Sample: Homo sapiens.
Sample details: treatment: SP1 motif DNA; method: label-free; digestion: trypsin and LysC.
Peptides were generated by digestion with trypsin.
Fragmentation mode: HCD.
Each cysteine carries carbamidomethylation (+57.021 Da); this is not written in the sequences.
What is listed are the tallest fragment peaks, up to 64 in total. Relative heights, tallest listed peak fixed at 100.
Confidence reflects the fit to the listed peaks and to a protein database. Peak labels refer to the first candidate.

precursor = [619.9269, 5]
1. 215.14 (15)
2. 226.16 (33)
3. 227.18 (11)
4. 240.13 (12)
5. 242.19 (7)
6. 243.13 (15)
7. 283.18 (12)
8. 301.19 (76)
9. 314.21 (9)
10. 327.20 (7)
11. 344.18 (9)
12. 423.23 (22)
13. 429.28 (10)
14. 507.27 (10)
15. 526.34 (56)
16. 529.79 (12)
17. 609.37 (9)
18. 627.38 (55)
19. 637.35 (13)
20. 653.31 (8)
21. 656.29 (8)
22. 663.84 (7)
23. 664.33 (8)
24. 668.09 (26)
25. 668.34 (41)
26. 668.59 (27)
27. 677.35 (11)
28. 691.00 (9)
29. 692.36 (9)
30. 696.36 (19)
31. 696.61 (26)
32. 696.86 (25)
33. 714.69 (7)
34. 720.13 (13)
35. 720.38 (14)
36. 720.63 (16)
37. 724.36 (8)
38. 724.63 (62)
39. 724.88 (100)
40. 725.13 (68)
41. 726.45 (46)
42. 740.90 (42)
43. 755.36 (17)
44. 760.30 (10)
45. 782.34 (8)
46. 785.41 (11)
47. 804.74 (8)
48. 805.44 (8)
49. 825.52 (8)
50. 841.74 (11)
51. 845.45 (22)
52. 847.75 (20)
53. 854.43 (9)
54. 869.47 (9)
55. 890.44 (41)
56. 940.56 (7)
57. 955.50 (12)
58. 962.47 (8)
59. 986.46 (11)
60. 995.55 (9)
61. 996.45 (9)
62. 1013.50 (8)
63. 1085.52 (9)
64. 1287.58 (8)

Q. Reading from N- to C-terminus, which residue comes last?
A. K, that is, lysine.

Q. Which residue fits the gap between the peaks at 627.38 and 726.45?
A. The interval measures 99.07 and matches valine (V), residue mass 99.07.

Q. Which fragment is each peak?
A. y3 at 301.19, y4 at 429.28, y5 at 526.34, y6 at 627.38, y7 at 726.45, y8 at 825.52, y14²⁺ at 740.90, y16²⁺ at 869.47, y18³⁺ at 637.35, y23³⁺ at 847.75, y24³⁺ at 890.44, b3 at 314.21, y3-H2O at 283.18, y6-H2O at 609.37, TPK internal at 327.20, PGKEED internal at 656.29

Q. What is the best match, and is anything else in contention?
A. TVIIKEEEEDTAEKPGKEEDVVTPKPGK
Match probability: 0.98

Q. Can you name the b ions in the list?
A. b3.

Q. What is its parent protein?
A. Mediator of DNA damage checkpoint protein 1 (MDC1, Q14676), residues 1836 to 1863.